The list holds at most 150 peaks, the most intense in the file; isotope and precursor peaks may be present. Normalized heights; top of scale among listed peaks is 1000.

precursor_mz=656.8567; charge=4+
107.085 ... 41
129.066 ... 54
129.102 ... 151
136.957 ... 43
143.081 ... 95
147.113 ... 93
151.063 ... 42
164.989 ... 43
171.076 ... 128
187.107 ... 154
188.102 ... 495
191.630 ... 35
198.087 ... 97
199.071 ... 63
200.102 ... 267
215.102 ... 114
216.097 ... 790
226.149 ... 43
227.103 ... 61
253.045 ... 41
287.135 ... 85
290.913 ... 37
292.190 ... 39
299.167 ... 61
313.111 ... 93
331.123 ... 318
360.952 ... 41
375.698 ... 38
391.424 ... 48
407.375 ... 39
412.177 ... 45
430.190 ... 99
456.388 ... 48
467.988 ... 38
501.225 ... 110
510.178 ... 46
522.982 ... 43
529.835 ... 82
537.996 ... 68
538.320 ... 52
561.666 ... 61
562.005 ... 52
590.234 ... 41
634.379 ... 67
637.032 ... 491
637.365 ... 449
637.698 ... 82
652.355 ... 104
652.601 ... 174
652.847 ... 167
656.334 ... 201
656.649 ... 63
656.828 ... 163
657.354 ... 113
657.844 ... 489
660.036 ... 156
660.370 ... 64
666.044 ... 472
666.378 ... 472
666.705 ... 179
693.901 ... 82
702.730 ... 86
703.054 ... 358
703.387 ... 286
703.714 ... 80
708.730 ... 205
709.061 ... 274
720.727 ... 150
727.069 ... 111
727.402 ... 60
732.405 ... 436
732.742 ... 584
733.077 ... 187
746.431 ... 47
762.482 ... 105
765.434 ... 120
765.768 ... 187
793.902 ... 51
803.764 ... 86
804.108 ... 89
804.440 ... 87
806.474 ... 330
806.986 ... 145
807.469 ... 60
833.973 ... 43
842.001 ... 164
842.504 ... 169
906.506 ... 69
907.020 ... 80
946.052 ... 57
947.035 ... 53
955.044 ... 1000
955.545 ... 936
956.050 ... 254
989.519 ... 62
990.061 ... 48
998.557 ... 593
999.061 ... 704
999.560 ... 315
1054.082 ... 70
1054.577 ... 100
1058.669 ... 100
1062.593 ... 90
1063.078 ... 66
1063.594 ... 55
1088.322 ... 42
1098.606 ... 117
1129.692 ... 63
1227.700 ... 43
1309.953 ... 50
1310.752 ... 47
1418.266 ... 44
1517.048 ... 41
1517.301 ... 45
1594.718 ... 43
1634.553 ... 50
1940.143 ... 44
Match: NTDVAQSPEAPKQEAPAKKKSGSKK
Confidence: very strong, 99%
Formula: C111H190N34O39
Calculated mass: 2623.3929 Da
Error: +1.8 ppm
From protein: Ribosome-binding protein 1 (RRBP1, Q9P2E9)
Position in protein: 609-633
Species: Homo sapiens
Stretches of unproven order: N1-T2, P11-K12, Q13-E14, P16-K18, K20-K24
Fragment assignments:
129.102 y1-H2O
147.113 y1
187.107 int DV-CO
188.102 a2
198.087 b2-H2O
199.071 b2-NH3
200.102 int AQ
215.102 int DV
216.097 b2
227.103 int PE
287.135 int AQS
313.111 b3-H2O
331.123 b3
412.177 b4-H2O
430.190 b4
501.225 b5
529.835 y10++
537.996 y15+++
561.666 y16+++
562.005 y16+++ isotope
634.379 y6
637.032 y18+++
637.365 y18+++ isotope
637.698 y18+++ 2nd isotope
652.355 precursor-H2O++++
652.601 precursor-NH3++++
652.847 precursor-NH3++++ isotope
666.044 y19+++
666.378 y19+++ isotope
693.901 y13++
708.730 y20+++
709.061 y20+++ isotope
732.405 y21+++
732.742 y21+++ isotope
733.077 y21+++ 2nd isotope
762.482 y7
765.434 y22+++
765.768 y22+++ isotope
803.764 y23+++
806.474 y15++
842.001 y16++
842.504 y16++ isotope
906.506 y17++
946.052 y18-H2O++
955.044 y18++
955.545 y18++ isotope
956.050 y18++ 2nd isotope
990.061 y19-NH3++
998.557 y19++
999.061 y19++ isotope
999.560 y19++ 2nd isotope
1054.082 y20-NH3++
1054.577 y20-NH3++ isotope
1058.669 y10
1062.593 y20++
1129.692 y11

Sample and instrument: The sample was sourced from Homo sapiens. Enzyme used for proteolysis: trypsin. How were the ions fragmented? By HCD.